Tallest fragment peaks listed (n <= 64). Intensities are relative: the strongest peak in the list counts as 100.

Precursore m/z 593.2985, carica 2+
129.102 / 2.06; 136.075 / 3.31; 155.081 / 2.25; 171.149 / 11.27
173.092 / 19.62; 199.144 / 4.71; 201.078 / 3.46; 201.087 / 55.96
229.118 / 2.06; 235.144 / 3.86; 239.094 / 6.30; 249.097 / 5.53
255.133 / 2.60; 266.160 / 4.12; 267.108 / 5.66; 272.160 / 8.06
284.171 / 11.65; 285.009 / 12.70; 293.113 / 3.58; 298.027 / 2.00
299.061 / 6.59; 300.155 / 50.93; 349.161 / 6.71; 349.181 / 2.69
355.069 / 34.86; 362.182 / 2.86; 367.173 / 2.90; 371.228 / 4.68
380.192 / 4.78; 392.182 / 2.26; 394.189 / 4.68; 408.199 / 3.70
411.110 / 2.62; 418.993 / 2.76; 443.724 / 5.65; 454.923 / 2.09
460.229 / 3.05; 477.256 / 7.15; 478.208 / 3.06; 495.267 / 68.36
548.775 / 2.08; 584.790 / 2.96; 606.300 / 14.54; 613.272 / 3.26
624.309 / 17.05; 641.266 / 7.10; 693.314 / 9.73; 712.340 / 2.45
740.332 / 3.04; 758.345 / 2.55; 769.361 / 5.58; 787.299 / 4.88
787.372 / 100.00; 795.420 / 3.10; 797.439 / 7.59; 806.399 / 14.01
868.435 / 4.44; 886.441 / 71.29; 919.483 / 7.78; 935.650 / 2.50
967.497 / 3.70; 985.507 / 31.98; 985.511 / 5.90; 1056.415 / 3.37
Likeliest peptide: AEVVYEPNHK
How sure: 0.99
Could also be: none found
Mods: none
Formula: C53H80N14O17
Monoisotopic mass: 1184.5826 Da
Precursor error: -0.1 ppm
Cleavages seen: 6 of 9
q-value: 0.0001
Measured neutral mass: 1184.582 Da
Identified fragments: 129.102 is y1-H2O; 136.075 is immonium Y; 171.149 is int. VV-CO; 173.092 is a2; 199.144 is int. VV; 201.087 is b2; 229.118 is int. EV; 266.160 is y2-H2O; 272.160 is a3; 284.171 is y2; 293.113 is int. YE; 300.155 is b3; 349.161 is int. PNH; 392.182 is int. VYE; 394.189 is y6 2+; 443.724 is y7 2+; 477.256 is y4-H2O; 495.267 is y4; 548.775 is y9-H2O 2+; 584.790 is parent-NH3 2+; 606.300 is y5-H2O; 624.309 is y5; 769.361 is y6-H2O; 787.372 is y6; 868.435 is y7-H2O; 886.441 is y7; 967.497 is y8-H2O; 985.511 is y8

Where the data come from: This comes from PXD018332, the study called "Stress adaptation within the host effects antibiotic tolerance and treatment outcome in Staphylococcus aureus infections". Origin (species): Staphylococcus aureus. Cleaved with trypsin. Instrument = Q Exactive.